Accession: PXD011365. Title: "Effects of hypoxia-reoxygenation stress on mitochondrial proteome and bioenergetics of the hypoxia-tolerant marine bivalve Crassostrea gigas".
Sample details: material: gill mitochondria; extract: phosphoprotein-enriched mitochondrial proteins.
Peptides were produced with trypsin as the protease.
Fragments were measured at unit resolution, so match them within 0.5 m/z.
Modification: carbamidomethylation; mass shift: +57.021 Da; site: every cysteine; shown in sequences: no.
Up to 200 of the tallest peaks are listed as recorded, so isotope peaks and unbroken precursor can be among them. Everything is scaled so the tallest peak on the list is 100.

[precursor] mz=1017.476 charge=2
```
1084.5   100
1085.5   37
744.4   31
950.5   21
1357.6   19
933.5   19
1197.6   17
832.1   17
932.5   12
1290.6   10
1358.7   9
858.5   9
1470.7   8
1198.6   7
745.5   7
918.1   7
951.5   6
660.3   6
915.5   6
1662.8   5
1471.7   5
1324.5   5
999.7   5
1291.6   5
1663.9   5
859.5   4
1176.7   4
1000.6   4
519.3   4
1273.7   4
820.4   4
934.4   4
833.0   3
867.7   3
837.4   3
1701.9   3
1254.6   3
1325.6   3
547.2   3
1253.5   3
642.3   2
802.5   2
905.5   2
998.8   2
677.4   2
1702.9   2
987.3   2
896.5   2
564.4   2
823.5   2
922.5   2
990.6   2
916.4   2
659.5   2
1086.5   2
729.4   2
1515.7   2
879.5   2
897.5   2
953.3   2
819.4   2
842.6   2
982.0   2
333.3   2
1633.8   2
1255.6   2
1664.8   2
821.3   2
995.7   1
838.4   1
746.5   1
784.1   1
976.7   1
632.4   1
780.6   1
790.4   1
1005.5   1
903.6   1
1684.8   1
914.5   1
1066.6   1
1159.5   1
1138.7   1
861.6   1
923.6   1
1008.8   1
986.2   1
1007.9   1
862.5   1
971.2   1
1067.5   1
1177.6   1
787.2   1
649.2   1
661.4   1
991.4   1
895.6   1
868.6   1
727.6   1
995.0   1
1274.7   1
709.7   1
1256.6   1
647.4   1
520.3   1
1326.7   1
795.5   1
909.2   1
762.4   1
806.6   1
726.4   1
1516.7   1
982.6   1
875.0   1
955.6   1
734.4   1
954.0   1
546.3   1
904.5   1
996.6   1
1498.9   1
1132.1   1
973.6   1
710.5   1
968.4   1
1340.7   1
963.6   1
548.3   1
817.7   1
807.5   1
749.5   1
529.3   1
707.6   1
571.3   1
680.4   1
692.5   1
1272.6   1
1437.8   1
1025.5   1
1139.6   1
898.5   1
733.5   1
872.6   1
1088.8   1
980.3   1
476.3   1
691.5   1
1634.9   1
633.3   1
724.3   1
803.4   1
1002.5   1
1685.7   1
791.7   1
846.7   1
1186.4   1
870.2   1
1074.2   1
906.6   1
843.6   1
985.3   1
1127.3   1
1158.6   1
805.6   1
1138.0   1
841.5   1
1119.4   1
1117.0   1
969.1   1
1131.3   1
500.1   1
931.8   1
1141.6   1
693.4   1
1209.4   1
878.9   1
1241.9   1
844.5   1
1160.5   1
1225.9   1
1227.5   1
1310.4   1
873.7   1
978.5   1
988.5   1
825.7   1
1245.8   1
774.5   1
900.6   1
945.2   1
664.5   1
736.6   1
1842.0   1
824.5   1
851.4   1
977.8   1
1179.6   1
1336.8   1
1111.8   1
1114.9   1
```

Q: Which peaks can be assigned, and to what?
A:
y4+: 519.3
y6+: 744.4
y7+: 858.5
y9+: 1084.5
y10+: 1197.6
y11+: 1357.6
y12+: 1470.7
y15++: 918.1
b6+: 564.4
b7+: 677.4
b8+: 837.4
b9+: 950.5
b11+: 1176.7
b12+: 1290.6
b15+: 1701.9
b6-NH3+: 547.2
b7-NH3+: 660.3
b8-NH3+: 820.4
b9-H2O+: 932.5
b9-NH3+: 933.5
b12-NH3+: 1273.7
a9+: 922.5
y4+ isotope: 520.3
b6-NH3+ isotope: 548.3
b7-NH3+ isotope: 661.4
y6+ isotope: 745.5
b8-NH3+ isotope: 821.3
b8+ isotope: 838.4
y7+ isotope: 859.5
b9-NH3+ isotope: 934.4
b9+ isotope: 951.5
y9+ isotope: 1085.5
b11+ isotope: 1177.6
y10+ isotope: 1198.6
b12-NH3+ isotope: 1274.7
b12+ isotope: 1291.6
y11+ isotope: 1358.7
y12+ isotope: 1471.7
b15+ isotope: 1702.9

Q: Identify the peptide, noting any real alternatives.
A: GAASNYLCLPENPQWGTR - almost certain, 99%

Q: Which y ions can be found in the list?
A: y4, y6, y7, y9, y10, y11, y12 and y15.

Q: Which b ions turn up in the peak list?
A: b6, b7, b8, b9, b11, b12 and b15.

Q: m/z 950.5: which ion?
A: At m/z 950.5: b9+, corresponding to the first 9 residues (GAASNYLCL), charge 1+.